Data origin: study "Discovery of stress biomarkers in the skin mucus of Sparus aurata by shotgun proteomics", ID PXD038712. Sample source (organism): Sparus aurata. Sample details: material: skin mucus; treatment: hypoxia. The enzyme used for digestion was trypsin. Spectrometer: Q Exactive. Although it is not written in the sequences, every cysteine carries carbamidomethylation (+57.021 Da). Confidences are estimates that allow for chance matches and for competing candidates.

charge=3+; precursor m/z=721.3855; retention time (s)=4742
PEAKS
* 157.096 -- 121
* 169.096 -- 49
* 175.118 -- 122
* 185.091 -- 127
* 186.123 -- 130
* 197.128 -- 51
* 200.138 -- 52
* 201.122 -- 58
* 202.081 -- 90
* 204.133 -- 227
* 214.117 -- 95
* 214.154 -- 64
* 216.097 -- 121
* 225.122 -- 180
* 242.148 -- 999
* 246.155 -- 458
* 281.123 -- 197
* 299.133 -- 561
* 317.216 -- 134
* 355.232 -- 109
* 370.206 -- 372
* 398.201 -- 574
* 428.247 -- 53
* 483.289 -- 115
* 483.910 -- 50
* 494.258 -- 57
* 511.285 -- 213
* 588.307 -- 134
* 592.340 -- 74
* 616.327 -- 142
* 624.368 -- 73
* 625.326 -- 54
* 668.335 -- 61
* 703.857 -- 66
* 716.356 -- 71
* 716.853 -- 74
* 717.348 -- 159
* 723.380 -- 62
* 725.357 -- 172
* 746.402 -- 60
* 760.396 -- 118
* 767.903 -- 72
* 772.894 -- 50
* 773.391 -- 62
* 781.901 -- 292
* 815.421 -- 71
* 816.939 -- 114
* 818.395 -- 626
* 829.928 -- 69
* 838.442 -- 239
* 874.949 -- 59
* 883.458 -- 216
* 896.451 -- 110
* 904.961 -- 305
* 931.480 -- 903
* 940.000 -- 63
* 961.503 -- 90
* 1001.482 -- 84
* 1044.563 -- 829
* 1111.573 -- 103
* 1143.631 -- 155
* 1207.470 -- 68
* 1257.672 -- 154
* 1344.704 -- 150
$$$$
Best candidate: VHQDLKPSNVLLTENLDAR, probability 0.99
Chemical formula: C93H156N28O31
Precursor error: -6.7 ppm
Explained intensity: 46%
Protein match: Receptor-interacting serine/threonine-protein kinase 3-like (LOC115586810, A0A671YB67)
Protein positions: 137-155
Termini: one end was not made by the enzyme
Residues the ladder does not order: V1-P7, N15-D17
Identified fragments:
175.12: y1
246.16: y2
281.12: internal-PSN-H2O
299.13: internal-PSN
398.20: internal-PSNV
511.29: internal-PSNVL
588.31: y5
624.37: internal-PSNVLL
717.35: y6
818.40: y7
931.48: y8
1044.56: y9
1143.63: y10
1257.67: y11
1344.70: y12